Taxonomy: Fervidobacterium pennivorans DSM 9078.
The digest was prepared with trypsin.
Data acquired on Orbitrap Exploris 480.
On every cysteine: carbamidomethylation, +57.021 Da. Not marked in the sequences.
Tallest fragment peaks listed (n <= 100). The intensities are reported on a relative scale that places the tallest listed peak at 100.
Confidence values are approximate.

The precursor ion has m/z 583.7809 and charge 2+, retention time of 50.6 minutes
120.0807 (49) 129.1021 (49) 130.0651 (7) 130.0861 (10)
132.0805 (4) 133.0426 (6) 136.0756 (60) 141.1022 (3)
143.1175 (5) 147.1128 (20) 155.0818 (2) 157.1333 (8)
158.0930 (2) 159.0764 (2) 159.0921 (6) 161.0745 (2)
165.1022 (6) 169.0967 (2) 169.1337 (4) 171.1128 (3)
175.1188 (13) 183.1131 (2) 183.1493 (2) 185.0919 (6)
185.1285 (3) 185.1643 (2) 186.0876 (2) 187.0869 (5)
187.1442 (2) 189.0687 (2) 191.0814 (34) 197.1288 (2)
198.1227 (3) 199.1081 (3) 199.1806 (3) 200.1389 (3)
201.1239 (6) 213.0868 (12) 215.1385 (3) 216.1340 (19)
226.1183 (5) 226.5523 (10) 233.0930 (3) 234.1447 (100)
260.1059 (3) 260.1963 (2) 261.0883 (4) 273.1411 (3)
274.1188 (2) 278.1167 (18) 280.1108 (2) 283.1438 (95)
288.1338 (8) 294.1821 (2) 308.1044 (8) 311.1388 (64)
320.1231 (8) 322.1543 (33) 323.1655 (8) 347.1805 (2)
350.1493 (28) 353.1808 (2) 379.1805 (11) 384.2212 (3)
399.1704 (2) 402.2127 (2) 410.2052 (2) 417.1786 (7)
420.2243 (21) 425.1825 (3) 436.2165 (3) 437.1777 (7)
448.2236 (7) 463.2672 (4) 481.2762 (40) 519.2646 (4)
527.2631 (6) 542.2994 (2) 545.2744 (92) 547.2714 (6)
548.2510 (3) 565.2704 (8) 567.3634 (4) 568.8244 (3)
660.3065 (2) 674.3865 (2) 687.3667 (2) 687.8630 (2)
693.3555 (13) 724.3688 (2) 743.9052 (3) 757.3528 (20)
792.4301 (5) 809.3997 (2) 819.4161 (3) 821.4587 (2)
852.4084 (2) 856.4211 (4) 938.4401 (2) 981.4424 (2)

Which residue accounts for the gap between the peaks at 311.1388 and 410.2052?
The match is valine (V): gap 99.0664, residue mass 99.0684.

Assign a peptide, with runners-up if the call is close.
  FYVPDPPGM(ox)K - 99%

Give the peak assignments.
147.1128 y_1 +K
448.2236 y_4 +PGM(ox)
545.2744 y_5 +P
273.1411 y_5^2+
660.3065 y_6 +D
757.3528 y_7 +P
379.1805 y_7^2+
856.4211 y_8 +V
311.1388 b_2 +FY
410.2052 b_3 +V
129.1021 y_1-H2O
130.0861 y_1-NH3
384.2212 y_4-CH4SO
481.2762 y_5-CH4SO
693.3555 y_7-CH4SO
347.1805 y_7-CH4SO^2+
283.1438 a_2
155.0818 internal PG
169.1337 internal VP-CO
185.0919 internal PD-CO
197.1288 internal VP
213.0868 internal PD
399.1704 internal PPGM(ox)
120.0807 Imm-F
136.0756 Imm-Y

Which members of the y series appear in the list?
y1, y4, y5, y6, y7 and y8.

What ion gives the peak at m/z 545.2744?
Ion: y_5. m/z: 545.2744. Corresponds to the last 5 residues (PPGMK), charge 1+.